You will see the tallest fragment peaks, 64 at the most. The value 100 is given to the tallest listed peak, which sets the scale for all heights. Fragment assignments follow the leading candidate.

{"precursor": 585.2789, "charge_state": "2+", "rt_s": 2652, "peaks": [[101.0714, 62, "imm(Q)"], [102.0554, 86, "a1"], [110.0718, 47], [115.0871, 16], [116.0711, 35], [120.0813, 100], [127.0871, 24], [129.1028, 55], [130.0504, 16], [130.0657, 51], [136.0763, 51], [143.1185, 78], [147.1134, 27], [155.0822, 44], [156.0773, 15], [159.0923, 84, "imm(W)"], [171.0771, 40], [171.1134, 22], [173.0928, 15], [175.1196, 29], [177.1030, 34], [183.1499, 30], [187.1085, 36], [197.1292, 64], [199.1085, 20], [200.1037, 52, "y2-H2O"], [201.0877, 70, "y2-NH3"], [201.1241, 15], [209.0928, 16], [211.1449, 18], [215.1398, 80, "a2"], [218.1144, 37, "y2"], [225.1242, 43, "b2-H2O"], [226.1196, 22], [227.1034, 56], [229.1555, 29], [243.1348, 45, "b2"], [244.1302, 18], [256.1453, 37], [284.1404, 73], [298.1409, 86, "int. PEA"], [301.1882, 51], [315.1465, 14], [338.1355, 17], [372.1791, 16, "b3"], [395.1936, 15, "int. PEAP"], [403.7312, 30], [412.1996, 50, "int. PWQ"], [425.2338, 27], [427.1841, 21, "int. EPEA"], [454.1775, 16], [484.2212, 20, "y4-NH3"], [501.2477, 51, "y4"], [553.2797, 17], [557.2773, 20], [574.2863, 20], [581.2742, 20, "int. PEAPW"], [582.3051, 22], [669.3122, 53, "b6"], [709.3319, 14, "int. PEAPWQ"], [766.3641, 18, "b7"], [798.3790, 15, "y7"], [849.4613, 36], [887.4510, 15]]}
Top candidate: ELEPEAPWQA
Probability correct: 0.99
Modifications: none; Elemental formula: C53H76N12O18; Theoretical neutral mass: 1168.5401 Da; Explained intensity: 40%; Backbone bonds with an ion: 5 of 9; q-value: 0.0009; Protein: Apolipoprotein E (APOE, A0A9W2VS78); Location: 29-38; Observed mass: 1168.543 Da; Order not shown by the fragments: E1-L2, P4-A6, Q9-A10

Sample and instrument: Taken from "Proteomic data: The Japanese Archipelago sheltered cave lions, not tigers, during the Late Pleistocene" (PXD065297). Recorded for this sample: organism: Panthera tigris; material: bone; setting: modern museum specimen; extract: ammonium bicarbonate extraction, trypsin digestion. Proteolysis was carried out with trypsin. Run on Orbitrap Exploris 480, fragmented with HCD.